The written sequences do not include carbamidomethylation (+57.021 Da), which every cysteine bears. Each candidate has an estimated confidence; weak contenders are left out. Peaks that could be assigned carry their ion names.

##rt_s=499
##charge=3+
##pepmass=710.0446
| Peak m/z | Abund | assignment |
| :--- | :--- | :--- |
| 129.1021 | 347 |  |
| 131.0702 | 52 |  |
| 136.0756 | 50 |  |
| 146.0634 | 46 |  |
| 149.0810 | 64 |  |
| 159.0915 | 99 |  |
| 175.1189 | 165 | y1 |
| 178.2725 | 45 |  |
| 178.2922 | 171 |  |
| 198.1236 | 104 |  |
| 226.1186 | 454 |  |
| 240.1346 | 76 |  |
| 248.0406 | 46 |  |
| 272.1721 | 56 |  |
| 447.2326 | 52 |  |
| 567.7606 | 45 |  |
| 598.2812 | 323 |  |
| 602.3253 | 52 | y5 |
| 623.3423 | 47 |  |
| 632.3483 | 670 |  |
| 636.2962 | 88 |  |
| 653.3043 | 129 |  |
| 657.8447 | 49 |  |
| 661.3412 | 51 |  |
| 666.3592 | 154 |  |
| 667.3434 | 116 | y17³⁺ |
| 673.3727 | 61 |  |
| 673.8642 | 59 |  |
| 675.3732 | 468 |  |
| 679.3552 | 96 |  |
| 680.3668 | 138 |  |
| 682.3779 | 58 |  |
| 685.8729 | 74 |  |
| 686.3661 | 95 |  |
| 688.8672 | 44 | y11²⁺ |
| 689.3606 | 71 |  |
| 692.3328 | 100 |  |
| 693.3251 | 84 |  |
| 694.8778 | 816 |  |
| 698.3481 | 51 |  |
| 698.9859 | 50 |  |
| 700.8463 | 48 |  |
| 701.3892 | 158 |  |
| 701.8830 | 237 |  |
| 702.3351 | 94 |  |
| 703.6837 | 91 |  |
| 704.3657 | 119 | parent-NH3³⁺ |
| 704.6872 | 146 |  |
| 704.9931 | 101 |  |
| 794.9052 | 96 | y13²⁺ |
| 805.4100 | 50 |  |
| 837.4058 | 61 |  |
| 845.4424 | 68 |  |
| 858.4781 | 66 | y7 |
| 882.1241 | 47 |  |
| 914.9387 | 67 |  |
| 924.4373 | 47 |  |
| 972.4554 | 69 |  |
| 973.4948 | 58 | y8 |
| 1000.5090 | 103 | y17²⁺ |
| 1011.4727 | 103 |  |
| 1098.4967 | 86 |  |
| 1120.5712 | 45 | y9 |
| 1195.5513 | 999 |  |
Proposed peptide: KPEGKPDQKFDQKQELGR
Certainty: fairly high, 90%
Elemental formula: C92H150N28O30
Precursor error: +2.2 ppm
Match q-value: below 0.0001

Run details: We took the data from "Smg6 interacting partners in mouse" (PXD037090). In terms of species, the sample is from Mus musculus. Adult mouse testis lysate in nondenaturing buffer; IP with anti-SMG6, anti-SMG7 or rabbit IgG on Dynabeads Protein G; washed; nanoLC (C18, 30 min gradient) Orbitrap MS with HCD data-dependent acquisition. Experimental condition: material: chromatoid body from testis; genotype: Smg6 germ-cell conditional knockout (Ngn3-Cre); extract: DDX4 immunoprecipitation (chromatoid body isolation). Protease: trypsin. Instrument and fragmentation method: LTQ Orbitrap Elite, HCD.